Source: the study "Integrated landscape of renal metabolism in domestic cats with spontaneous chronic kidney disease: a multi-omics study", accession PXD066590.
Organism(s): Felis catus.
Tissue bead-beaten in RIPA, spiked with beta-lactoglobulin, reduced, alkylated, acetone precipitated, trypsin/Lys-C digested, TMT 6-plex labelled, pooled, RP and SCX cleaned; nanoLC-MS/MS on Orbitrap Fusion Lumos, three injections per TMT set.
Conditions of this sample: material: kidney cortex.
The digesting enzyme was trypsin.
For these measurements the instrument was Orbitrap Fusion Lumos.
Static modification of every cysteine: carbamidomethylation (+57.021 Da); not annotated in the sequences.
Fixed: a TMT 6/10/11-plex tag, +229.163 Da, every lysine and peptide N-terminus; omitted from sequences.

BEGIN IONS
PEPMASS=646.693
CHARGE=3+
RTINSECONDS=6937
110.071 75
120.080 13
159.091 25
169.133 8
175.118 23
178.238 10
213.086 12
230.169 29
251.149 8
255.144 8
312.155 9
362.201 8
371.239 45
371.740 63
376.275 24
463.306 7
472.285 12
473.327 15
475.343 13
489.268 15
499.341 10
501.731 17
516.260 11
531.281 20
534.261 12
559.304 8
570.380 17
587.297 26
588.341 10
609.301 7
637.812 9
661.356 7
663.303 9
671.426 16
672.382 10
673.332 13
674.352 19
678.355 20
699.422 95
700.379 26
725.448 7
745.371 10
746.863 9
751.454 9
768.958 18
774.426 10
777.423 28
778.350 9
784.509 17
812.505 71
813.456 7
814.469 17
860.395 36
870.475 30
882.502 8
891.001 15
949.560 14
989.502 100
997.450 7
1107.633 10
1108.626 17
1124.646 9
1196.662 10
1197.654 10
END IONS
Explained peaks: 175.118 (y(1) +R), 678.355 (y(6)), 777.423 (y(7) +V), 989.502 (y(9) +PD), 499.341 (b(3) +VGL), 570.380 (b(4) +A), 699.422 (b(5) +E), 812.505 (b(6) +L), 949.560 (b(7) +H), 255.144 (y(2)-17), 671.426 (a(5)), 784.509 (a(6)), 213.086 (internal PD), 251.149 (internal LH), 312.155 (internal PDV), 110.071 (imm(H)), 120.080 (imm(F)), 230.169 (intact tag)
Matches: {"VGLAELHPDVFSTAPR": "firm, 99%"}
Modifications: only the fixed ones; Theoretical neutral mass: 1937.0574 Da; Explained intensity: 45%; Backbone bonds with an ion: 8 of 15; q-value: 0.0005; Protein match: Large ribosomal subunit protein uL4m (MRPL4, A0ABI7Z8E4); Position in protein: 83-98; Measured neutral mass: 1937.057 Da; Stretches of unproven order: V1-L3, P8-D9, F11-P15
Further peaks fit a co-eluting peptide: GDNALLPIGDLRPVTR (3+, m/z 646.04): 472.285 (y(4)), 516.260 (b(3)), 587.297 (b(4)), 700.379 (b(5)), 813.456 (b(6))